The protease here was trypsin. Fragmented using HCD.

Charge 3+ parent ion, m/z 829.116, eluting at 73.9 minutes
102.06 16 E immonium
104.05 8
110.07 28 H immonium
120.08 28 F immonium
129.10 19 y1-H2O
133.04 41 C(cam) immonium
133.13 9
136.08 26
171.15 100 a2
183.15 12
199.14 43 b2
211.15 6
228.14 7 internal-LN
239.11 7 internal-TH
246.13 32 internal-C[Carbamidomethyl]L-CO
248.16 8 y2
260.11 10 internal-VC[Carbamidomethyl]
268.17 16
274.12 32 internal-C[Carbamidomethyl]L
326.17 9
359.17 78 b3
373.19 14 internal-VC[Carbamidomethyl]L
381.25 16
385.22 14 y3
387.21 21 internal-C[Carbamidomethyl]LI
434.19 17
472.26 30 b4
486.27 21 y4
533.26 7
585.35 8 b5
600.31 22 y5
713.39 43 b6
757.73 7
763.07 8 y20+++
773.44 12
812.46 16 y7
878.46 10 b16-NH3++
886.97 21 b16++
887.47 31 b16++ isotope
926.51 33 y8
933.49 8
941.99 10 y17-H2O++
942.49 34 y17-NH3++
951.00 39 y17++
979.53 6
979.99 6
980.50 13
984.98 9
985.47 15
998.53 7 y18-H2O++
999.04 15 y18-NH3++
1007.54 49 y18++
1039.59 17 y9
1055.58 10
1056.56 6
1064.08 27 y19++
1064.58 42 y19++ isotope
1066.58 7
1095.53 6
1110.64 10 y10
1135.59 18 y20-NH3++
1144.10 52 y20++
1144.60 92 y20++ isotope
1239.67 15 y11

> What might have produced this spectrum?
VVC[Carbamidomethyl]LIQNGSFKEALNVINTHTK
Confidence: 99%
Other candidates: n/a